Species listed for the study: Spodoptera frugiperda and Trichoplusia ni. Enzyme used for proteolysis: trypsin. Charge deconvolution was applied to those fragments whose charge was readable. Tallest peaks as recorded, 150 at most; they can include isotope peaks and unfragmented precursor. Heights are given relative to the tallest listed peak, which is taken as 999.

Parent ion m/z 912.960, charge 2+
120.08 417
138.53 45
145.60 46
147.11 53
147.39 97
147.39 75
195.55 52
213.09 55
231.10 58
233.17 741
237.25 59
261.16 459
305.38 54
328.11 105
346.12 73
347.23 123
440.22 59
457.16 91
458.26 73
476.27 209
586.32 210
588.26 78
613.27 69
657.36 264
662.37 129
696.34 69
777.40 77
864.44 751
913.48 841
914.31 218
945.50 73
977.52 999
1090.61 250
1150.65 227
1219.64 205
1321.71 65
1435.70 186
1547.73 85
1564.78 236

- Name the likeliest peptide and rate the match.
  FLEDTEILSDSVETVK
Confidence: 0.99

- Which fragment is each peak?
    147.11 y1
  347.23 y3
  476.27 y4
  662.37 y6
  777.40 y7
  864.44 y8
  977.52 y9
  1090.61 y10
  1219.64 y11
  1435.70 y13
  1564.78 y14
  261.16 b2
  458.26 y4-H2O
  1547.73 y14-NH3
  588.26 b5-H2O
  233.17 a2
  213.09 int. TE-H2O
  231.10 int. TE
  120.08 imm F

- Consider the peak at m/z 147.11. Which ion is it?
  The peak at m/z 147.11 is y1: the last residue (K), charge 1+.

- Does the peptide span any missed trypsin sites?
  No, none.